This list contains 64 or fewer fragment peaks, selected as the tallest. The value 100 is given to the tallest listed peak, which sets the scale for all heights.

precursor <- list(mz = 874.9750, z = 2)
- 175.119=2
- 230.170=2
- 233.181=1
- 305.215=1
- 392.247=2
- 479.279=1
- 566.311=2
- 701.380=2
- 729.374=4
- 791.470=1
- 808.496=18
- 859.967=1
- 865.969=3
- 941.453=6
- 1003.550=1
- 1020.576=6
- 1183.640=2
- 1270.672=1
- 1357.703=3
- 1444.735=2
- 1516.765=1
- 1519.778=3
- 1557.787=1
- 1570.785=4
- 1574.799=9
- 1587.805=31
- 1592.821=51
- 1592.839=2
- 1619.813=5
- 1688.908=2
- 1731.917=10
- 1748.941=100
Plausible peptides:
  [TMTpro]-SSSYPDSNK[TMTpro]R: confident
Calculated monoisotopic mass: 1747.9350 Da | Error: +0.3 ppm | Cleavages seen: 6 of 9 | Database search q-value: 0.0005 | Protein's organism: Python bivittatus | Observed mass: 1747.935 Da | Residues the ladder does not order: P5-D6, S7-K9
Fragment matches: 175.12 y1; 808.50 y4; 1020.58 y6; 1183.64 y7; 1270.67 y8; 1357.70 y9; 392.25 b1; 479.28 b2; 566.31 b3; 729.37 b4; 941.45 b6; 791.47 y4-NH3; 1003.55 y6-NH3; 701.38 a4; 865.97 parent-H2O++; 1748.94 parent; 305.22 whole tag

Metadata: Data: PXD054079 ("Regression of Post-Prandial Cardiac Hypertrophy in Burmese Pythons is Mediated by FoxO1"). The sample analysed here came from Python bivittatus. Sample conditions: material: heart ventricle tissue; mixed: pooled feeding timepoints (TMT multiplex). The proteins underwent trypsin digestion. The data come from Q Exactive HF-X. Where isotope peaks gave a fragment's charge, it was converted to its singly charged m/z.